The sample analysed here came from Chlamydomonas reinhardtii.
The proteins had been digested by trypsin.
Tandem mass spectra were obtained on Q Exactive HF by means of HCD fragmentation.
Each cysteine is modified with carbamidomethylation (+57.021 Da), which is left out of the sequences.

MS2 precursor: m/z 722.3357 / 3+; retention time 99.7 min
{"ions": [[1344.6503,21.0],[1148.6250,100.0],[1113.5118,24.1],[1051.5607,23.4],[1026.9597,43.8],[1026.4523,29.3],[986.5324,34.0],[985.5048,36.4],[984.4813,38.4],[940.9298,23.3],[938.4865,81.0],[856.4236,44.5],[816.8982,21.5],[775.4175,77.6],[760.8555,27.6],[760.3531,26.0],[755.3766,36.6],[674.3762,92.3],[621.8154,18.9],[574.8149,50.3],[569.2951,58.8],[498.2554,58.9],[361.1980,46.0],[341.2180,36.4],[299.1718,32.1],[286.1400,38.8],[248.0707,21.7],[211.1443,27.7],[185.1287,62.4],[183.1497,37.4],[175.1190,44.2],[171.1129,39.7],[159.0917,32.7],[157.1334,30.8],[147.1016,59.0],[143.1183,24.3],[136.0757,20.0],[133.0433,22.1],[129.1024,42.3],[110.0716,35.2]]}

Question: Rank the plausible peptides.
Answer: {"LGDSCLYDKEQTWAHWR": 0.99}

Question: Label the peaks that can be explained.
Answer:
H immonium 110.0716
C(cam) immonium 133.0433
Y immonium 136.0757
a2 143.1183
W immonium 159.0917
b2 171.1129
y1 175.1190
b3 286.1400
y2 361.1980
y3 498.2554
y4 569.2951
y5 755.3766
y11 2+ 760.3531
y11 2+ isotope 760.8555
y12 2+ 816.8982
y6 856.4236
y7 984.4813
y16 2+ 1026.4523
y16 2+ isotope 1026.9597
y8 1113.5118